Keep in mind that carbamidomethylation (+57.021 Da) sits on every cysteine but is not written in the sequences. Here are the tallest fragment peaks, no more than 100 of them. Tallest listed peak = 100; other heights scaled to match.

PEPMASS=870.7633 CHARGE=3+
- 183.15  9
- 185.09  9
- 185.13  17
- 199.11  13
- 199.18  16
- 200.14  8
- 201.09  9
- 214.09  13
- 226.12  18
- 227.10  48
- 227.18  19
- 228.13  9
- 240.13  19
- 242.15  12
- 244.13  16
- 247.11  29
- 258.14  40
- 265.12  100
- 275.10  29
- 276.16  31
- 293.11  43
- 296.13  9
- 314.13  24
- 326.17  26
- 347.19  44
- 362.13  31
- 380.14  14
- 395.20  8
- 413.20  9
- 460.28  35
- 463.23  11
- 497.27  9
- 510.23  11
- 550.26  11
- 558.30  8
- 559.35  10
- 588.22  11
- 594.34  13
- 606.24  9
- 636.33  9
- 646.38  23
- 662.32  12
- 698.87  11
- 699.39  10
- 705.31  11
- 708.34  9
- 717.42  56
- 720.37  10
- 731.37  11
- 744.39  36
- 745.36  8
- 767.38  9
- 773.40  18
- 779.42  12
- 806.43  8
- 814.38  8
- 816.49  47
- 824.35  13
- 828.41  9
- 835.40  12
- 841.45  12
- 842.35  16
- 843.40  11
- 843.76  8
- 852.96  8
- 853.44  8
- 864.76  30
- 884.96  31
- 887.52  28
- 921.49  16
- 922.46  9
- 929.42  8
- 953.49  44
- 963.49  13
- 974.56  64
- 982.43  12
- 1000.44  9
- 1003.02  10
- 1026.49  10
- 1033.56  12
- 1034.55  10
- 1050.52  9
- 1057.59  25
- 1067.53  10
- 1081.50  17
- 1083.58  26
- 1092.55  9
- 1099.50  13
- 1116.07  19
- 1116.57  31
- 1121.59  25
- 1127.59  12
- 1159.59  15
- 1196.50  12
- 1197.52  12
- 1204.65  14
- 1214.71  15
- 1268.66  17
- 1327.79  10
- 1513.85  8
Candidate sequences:
  EYSPEVHSAVDKFM(+15.99)SAVASVLAEK (prob. 99%)
PTMs: oxidation on M14
Chemical formula: C115H180N28O39S
Theoretical neutral mass: 2609.2683 Da
Mass error: -0.1 ppm
Bonds covered: 21 of 23
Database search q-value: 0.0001
Protein: Hemoglobin alpha, subunit D (HBAD, B5FXM1)
Protein positions: 116-139
Observed mass: 2609.268 Da
Order taken from the database: E1-Y2, E23-K24
Ion assignments:
a_2	265.12
y_10	974.56
y_7	717.42
internal-PE	227.10
y_8	816.49
y_3	347.19
y_18^2	953.49
b_2	293.11
y_2-18	258.14
y_21^3	744.39
y_4	460.28
y_21^2 iso1	1116.57
y_2	276.16
y_17^2	884.96
b_3-18	362.13
precursor-18^3	864.76
b_2-18	275.10
y_9	887.52
internal-PEV	326.17
y_11	1121.59
y_11-64	1057.59
internal-SPE	314.13
y_6	646.38
y_21^2	1116.07
y_22^3	773.40
b_10-18	1081.50
y_12	1268.66
internal-LA	185.13
y_18-64^2	921.49
internal-DK	244.13
b_7	842.35
y_22^2	1159.59
b_3	380.14
y_12-64	1204.65
internal-PE-28	199.11
b_7-18	824.35
b_10	1099.50
y_22-64^2	1127.59
y_16^2	841.45
b_11-18	1196.50
internal-AVA	242.15
b_9-18	982.43
internal-PEVH	463.23
b_10^2	550.26
b_6	705.31
b_5-18	588.22
y_13^2	698.87
y_7-18	699.39
y_5	559.35
y_19^2	1003.02
b_19^2	1026.49
y_20^2	1067.53
internal-SP	185.09
internal-AE	201.09
b_9	1000.44
internal-SPEV	413.20
b_5	606.24
internal-VHSA	395.20
b_13^2	745.36
y_17-64^2	852.96
b_8	929.42

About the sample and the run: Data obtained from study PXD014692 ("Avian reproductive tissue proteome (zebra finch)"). Sample organism: Taeniopygia guttata. Recorded for this sample: run type: fraction series; extract: RIPA buffer protein extract, SDS-PAGE in-gel tryptic digest. Peptides were produced with trypsin as the protease. For these measurements the instrument was Q Exactive and fragmentation was done by HCD.